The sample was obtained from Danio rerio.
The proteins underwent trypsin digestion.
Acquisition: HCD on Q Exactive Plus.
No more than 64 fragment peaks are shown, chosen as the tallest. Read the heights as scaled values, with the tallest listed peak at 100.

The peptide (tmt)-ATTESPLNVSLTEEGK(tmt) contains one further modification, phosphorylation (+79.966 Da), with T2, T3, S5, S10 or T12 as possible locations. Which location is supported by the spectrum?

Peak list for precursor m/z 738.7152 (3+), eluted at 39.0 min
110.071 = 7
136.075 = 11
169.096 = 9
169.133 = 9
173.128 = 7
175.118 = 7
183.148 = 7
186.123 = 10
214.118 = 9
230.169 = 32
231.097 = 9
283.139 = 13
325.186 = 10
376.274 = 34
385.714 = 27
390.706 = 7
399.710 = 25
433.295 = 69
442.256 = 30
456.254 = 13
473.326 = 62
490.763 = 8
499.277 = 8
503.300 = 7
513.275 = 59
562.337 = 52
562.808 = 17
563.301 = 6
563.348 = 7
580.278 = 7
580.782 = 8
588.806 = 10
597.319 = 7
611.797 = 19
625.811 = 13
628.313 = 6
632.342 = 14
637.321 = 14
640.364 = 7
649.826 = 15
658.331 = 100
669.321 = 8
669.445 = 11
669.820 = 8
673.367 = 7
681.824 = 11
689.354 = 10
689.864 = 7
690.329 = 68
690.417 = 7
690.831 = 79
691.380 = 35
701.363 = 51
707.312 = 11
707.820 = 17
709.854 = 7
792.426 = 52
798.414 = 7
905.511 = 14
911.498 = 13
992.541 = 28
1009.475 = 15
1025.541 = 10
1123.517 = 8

The modification resides on S5; written in full, (tmt)-ATTES(ph)PLNVSLTEEGK(tmt). For b3 at 503.300 and b4 at 632.342, S5 gives a match and placement on T3 gives none. Supporting ion data: b3 at 503.300 and b4 at 632.342. Fit: S5, not T2. There is a fit between y7 at 992.541, b7 at 1009.475 and b8 at 1123.517 and S5, and none between y7 at 992.541, b7 at 1009.475 and b8 at 1123.517 and S10.

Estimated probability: 0.99
Peak identities: [(230.17, "cleaved tag"), (325.19, "PLN internal"), (376.27, "y1"), (433.30, "y2"), (503.30, "b3"), (562.34, "y3"), (632.34, "b4"), (673.37, "y4-H2O"), (691.38, "y4"), (701.36, "b5-H3PO4"), (792.43, "y5"), (798.41, "b6-H3PO4"), (905.51, "y6"), (911.50, "b7-H3PO4"), (992.54, "y7"), (1009.48, "b7"), (1025.54, "b8-H3PO4"), (1123.52, "b8")]